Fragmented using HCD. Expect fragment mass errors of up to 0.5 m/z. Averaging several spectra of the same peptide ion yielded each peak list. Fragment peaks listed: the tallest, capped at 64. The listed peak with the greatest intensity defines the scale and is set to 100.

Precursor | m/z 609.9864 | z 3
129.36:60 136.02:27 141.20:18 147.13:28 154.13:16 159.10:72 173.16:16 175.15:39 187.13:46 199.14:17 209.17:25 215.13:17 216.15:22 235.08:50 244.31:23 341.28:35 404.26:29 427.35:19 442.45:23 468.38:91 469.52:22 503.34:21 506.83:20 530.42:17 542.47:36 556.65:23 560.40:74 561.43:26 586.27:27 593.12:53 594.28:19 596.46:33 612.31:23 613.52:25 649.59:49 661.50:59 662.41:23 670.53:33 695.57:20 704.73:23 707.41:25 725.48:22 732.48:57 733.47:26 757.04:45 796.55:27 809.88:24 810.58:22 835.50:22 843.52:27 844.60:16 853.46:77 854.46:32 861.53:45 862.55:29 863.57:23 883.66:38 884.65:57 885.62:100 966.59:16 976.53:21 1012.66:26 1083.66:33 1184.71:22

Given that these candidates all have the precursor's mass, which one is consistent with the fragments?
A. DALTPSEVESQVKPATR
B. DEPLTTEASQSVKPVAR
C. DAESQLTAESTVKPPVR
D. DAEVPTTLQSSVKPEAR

C. Looking at matched b and y ions, we get 2 for A, 6 for B, 17 for C and 5 for D.

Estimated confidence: almost certain
Peaks accounted for:
- a2, 159.10
- y1, 175.15
- b2, 187.13
- y8(2+), 442.45
- y4, 468.38
- y4 13C, 469.52
- y9(2+), 506.83
- y10(2+), 542.47
- y11(2+), 593.12
- y5, 596.46
- y12(2+), 649.59
- y6, 695.57
- y14(2+), 757.04
- y7, 796.55
- y8, 883.66
- y9, 1012.66
- y10, 1083.66
- y11, 1184.71